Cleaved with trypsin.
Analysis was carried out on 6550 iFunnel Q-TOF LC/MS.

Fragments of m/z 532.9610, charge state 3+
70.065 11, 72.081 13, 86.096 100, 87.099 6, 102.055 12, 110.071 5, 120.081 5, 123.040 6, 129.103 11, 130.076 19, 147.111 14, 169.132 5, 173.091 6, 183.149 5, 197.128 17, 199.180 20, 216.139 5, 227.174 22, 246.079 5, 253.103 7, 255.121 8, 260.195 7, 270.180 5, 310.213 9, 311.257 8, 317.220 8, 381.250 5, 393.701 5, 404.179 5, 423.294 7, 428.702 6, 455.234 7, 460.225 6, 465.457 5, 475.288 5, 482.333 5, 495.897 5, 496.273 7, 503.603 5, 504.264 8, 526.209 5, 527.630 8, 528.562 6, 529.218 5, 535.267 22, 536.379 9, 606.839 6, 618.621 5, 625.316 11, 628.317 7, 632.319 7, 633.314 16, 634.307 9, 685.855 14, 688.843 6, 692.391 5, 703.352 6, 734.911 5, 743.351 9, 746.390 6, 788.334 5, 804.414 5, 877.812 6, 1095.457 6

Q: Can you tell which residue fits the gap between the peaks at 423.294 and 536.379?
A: Spacing 113.085 -> leucine or isoleucine (L/I), residue mass 113.084.

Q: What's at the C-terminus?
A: Lysine (K).

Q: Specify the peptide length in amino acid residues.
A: A total of 14 residues.

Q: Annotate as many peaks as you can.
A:
| m/z | ion |
|---|---|
| 147.111 | y1 |
| 260.195 | y2 |
| 504.264 | y4 |
| 633.314 | y5 |
| 746.390 | y6 |
| 685.855 | y12^2 |
| 227.174 | b2 |
| 423.294 | b4 |
| 536.379 | b5 |
| 129.103 | y1-18 |
| 628.317 | y11-18^2 |
| 199.180 | a2 |
| 169.132 | int PV-28 |
| 197.128 | int PV |
| 310.213 | int LPV |
| 381.250 | int PVIA |
| 496.273 | int PVIAD |
| 625.316 | int PVIADE |
| 70.065 | immonium P |
| 72.081 | immonium V |
| 86.096 | immonium L/I |
| 102.055 | immonium E |
| 87.099 | immonium L/I+i |

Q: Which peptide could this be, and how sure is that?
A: LLPVIADEIEDELK
Certainty: confident, 99%
Probable second peptide in the scan: IGVLVALETADEALGK [z=3] - b3 270.180, y3 317.220, b5 482.333, y6 632.319